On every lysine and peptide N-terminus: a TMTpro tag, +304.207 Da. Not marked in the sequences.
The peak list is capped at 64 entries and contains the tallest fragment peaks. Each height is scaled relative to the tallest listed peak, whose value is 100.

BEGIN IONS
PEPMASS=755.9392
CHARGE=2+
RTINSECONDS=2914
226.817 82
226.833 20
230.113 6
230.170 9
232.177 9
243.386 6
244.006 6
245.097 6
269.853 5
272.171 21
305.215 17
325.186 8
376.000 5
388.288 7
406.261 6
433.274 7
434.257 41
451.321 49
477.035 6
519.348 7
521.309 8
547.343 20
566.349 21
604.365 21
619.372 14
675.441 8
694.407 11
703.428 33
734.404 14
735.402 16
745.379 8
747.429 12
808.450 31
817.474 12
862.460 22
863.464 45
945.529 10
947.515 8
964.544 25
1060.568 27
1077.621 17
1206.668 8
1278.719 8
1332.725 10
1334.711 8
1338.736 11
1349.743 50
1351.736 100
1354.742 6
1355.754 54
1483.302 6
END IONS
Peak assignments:
305.215  cleaved tag
406.261  a1
434.257  b1
451.321  y1
519.348  a2
547.343  b2
566.349  y2
604.365  b3
675.441  a4
694.407  y3
703.428  b4
747.429  p-NH3++
808.450  y4
817.474  b5
945.529  b6
947.515  y6-NH3
964.544  y6
1060.568  b7
1077.621  y7
Proposed peptide: ELGVNQDK, probability 0.99
Modifications: only the fixed ones
Calculated mass: 1509.8648 Da
Error: -0.6 ppm
Cleavages seen: 7 of 7
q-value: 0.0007
Residues the ladder does not order: none

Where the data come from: Proteolysis: trypsin. MS instrument: Orbitrap Fusion Lumos.